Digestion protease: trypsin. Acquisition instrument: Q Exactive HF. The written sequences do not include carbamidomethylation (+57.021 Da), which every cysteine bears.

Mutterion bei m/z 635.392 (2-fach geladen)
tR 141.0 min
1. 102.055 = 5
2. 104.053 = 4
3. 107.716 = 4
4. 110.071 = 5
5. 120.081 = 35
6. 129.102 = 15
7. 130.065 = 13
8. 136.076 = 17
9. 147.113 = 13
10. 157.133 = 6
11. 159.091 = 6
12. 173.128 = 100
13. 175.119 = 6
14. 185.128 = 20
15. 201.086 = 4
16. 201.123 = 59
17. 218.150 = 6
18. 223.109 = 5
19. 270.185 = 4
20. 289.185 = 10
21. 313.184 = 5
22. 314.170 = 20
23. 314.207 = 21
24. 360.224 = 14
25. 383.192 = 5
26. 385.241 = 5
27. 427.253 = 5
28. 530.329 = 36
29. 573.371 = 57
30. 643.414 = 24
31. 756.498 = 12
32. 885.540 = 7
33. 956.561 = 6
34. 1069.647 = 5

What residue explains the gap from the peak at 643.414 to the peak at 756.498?
The spacing comes out at 113.084. That corresponds to leucine or isoleucine (L/I), residue mass 113.084.

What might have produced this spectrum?
SILAEILGIAAAK (very strong)

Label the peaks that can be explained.
102.055 (Imm-E); 129.102 (y1-H2O); 147.113 (y1); 157.133 (int. LA-CO); 173.128 (a2); 185.128 (int. LA); 201.086 (int. AE); 201.123 (b2); 218.150 (y2); 289.185 (y3); 314.170 (int. LAE); 314.207 (b3); 360.224 (y4); 385.241 (b4); 427.253 (int. ILAE); 530.329 (y6); 643.414 (y7); 756.498 (y8); 885.540 (y9)

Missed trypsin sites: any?
Zero.